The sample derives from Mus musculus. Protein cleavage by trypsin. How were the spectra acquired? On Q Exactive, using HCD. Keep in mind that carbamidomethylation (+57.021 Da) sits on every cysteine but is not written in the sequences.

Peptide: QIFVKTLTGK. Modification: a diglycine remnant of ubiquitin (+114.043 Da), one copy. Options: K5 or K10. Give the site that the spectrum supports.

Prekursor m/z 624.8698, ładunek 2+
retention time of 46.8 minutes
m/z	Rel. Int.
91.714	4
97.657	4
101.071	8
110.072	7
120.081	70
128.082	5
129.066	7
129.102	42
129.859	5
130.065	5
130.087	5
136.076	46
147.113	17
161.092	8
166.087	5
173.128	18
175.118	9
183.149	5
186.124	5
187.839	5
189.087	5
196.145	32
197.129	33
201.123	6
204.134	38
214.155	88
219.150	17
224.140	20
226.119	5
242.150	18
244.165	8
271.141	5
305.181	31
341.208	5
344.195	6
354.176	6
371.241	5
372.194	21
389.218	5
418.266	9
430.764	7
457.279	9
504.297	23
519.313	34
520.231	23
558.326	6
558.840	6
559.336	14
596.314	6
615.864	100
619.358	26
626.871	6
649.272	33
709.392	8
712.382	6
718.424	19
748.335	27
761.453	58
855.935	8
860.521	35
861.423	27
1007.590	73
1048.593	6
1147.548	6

The site turns out to be K5: QIFVK[GG]TLTGK. ion(s): y2 at 204.134, y3 at 305.181 and y5 at 519.313 | fits: K5 | does not fit: K10.

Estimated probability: 99%
Identified fragments: [(101.07, "a1"), (120.08, "immonium F"), (129.10, "y1-H2O"), (130.09, "y1-NH3"), (147.11, "y1"), (186.12, "y2-H2O"), (204.13, "y2"), (214.16, "a2"), (224.14, "b2-H2O"), (242.15, "b2"), (305.18, "y3"), (344.20, "K[GG]T internal"), (372.19, "b3-NH3"), (389.22, "b3"), (418.27, "y4"), (430.76, "y7++"), (457.28, "K[GG]TL internal"), (504.30, "y8++"), (519.31, "y5"), (558.33, "K[GG]TLT internal"), (615.86, "p-H2O++"), (761.45, "y6"), (860.52, "y7"), (1007.59, "y8")]